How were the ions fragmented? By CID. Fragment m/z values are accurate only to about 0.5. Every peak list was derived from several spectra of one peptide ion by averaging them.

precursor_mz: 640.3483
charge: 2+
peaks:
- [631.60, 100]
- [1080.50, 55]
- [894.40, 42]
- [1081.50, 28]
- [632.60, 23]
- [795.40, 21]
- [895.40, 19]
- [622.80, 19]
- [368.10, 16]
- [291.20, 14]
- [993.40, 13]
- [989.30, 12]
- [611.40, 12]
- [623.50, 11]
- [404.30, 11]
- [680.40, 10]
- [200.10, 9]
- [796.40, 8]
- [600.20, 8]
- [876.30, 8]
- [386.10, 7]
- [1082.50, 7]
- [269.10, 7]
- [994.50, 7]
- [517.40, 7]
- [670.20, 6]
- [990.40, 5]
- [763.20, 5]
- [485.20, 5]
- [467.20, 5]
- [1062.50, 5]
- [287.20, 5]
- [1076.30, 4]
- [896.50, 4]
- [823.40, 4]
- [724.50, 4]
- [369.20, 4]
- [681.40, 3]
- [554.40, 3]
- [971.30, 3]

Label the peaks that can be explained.
291.20 (y3 +SKG), 404.30 (y4 +I), 517.40 (y5 +L), 680.40 (y6 +Y), 795.40 (y7 +D), 894.40 (y8 +V), 993.40 (y9 +V), 1080.50 (y10 +S), 200.10 (b2 +AQ), 287.20 (b3 +S), 485.20 (b5 +VV), 600.20 (b6 +D), 763.20 (b7 +Y), 989.30 (b9 +LI), 1076.30 (b10 +S), 1062.50 (y10-H2O), 269.10 (b3-H2O), 368.10 (b4-H2O), 467.20 (b5-H2O), 971.30 (b9-H2O), 631.60 (precursor-H2O(2+)), 681.40 (y6+i), 796.40 (y7+i), 895.40 (y8+i), 990.40 (b9+i), 994.50 (y9+i), 1081.50 (y10+i)

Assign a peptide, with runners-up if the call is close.
AQSVVDYLISKG (confidence 0.99)